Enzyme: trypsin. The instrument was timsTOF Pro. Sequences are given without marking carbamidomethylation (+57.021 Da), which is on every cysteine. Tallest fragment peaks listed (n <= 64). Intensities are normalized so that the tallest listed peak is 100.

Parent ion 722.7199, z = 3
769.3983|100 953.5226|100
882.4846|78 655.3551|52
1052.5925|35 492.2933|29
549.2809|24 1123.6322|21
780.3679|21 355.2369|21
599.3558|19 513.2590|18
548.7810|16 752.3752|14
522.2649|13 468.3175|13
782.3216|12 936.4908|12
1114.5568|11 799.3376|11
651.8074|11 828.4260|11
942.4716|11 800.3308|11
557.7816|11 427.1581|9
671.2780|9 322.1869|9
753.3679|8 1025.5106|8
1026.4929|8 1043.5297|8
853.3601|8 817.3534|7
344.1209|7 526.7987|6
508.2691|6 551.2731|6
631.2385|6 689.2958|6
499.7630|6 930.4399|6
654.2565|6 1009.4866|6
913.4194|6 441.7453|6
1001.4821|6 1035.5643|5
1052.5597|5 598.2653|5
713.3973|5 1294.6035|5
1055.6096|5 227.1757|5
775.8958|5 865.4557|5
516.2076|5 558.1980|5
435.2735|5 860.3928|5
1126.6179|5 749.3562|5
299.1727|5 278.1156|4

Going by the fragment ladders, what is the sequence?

A neutral mass of 2165.138 Da follows from the precursor at m/z 722.7199 with charge 3+.

From a start of water plus a proton (19.018), the y ions read from the C-terminal end:
y2 322.1869: +303.1691 = a gap (could be F + R, in either order)
y3 435.2735: +113.0866 = L/I
y4 492.2933: +57.0198 = G
y5 655.3551: +163.0618 = Y
y6 769.3983: +114.0432 = N
y7 882.4846: +113.0863 = L/I
y8 953.5226: +71.0380 = A
y9 1052.5925: +99.0699 = V
y10 1123.6322: +71.0397 = A
Whole peptide (MH+) minus the last y ion: 1042.51 = a stretch that the mass alone does not identify

b series, N-terminal residue first, counted from a proton (1.007):
b2 227.1757: +226.1684 = tentatively L/I + L/I
b3 355.2369: +128.0612 = Q
b4 468.3175: +113.0806 = L/I
b5 599.3558: +131.0383 = M
b6 713.3973: +114.0415 = N
b7 828.4260: +115.0287 = D
b8 942.4716: +114.0456 = N
b9 1043.5297: +101.0581 = T
b10 1114.5568: +71.0271 = A

Combined: [gap 226.1684]QLMNDNTAVALNYGL[gap 303.1691]. These steps give only the mass of each gap. I and L are not distinguished.

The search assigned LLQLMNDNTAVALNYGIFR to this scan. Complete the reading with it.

The gap of 226.1684 is LL, calculated 226.168.
The gap of 303.1691 is FR, calculated 303.170.
Total: 2165.130 Da calculated, 2165.138 Da from the precursor.

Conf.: 99%
What each peak is: [(322.1869, "y2"), (435.2735, "y3"), (492.2933, "y4"), (655.3551, "y5"), (769.3983, "y6"), (882.4846, "y7"), (441.7453, "y7++"), (953.5226, "y8"), (1052.5925, "y9"), (526.7987, "y9++"), (1123.6322, "y10"), (227.1757, "b2"), (355.2369, "b3"), (468.3175, "b4"), (599.3558, "b5"), (713.3973, "b6"), (828.4260, "b7"), (942.4716, "b8"), (1043.5297, "b9"), (1114.5568, "b10"), (752.3752, "y6-NH3"), (865.4557, "y7-NH3"), (936.4908, "y8-NH3"), (1035.5643, "y9-NH3"), (1025.5106, "b9-H2O"), (1026.4929, "b9-NH3"), (278.1156, "internal-NY"), (299.1727, "internal-ALN"), (344.1209, "internal-NDN")]